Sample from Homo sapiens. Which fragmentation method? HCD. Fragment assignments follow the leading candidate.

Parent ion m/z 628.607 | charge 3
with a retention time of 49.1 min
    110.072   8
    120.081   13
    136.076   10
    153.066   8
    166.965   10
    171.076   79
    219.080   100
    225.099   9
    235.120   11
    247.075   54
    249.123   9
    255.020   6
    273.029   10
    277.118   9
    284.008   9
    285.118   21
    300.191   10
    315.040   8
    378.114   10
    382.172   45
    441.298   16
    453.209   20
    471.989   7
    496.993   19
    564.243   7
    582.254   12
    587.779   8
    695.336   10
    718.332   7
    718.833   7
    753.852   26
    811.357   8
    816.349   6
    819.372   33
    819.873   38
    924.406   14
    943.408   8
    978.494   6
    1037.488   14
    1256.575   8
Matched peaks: 285.118 is y2, 382.172 is y3, 453.209 is y4, 582.254 is y5, 695.336 is y6, 924.406 is y8, 1037.488 is y9, 587.779 is y10++, 718.332 is y12++, 753.852 is y13++, 819.372 is y14++, 247.075 is b2, 378.114 is b3, 564.243 is y5-H2O, 219.080 is a2, 235.120 is int. PH, 110.072 is immonium H, 120.081 is immonium F, 718.833 is y12++ iso1, 819.873 is y14++ iso1
Hits:
  DMMANFHLNDLEAPHE (almost certain)
Modified residues: none
Explained intensity: 64%
Source protein: Ribosome quality control complex subunit TCF25 (TCF25, Q9BQ70)
Organism: Homo sapiens
Observed mass: 1882.799 Da